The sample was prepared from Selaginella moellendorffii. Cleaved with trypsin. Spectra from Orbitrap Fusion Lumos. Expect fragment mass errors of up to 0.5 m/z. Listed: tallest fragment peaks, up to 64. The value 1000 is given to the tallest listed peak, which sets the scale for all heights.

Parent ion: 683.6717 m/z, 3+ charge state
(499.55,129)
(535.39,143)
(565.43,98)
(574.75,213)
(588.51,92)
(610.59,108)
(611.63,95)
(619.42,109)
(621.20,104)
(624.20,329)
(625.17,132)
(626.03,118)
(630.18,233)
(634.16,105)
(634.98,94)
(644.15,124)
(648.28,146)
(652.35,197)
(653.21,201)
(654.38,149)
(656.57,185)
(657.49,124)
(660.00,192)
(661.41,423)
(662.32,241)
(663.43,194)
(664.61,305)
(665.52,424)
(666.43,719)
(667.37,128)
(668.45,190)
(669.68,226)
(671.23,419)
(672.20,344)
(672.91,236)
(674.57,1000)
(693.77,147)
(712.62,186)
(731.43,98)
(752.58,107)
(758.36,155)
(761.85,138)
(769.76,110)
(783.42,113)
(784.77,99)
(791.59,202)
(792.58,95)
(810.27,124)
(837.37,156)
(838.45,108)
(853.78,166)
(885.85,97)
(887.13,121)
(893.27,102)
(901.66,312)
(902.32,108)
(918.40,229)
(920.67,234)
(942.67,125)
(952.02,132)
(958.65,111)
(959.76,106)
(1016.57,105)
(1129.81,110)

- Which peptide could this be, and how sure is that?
  VDEALKESSGLEQQSAETK (high, 99%)

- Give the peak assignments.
  901.66 = b17++; 920.67 = y8+; 630.18 = b12++; 918.40 = y17++; 791.59 = y7+; 656.57 = b6+; 853.78 = y16++; 837.37 = b16++; 758.36 = b14++; 535.39 = y5+; 761.85 = y14++; 952.02 = b18++; 1129.81 = b11+; 1016.57 = b10+; 565.43 = b11++; 792.58 = y7+ isotope

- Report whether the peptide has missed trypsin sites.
  1, located after K6.

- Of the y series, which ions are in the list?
  y5, y7, y8, y14, y16 and y17.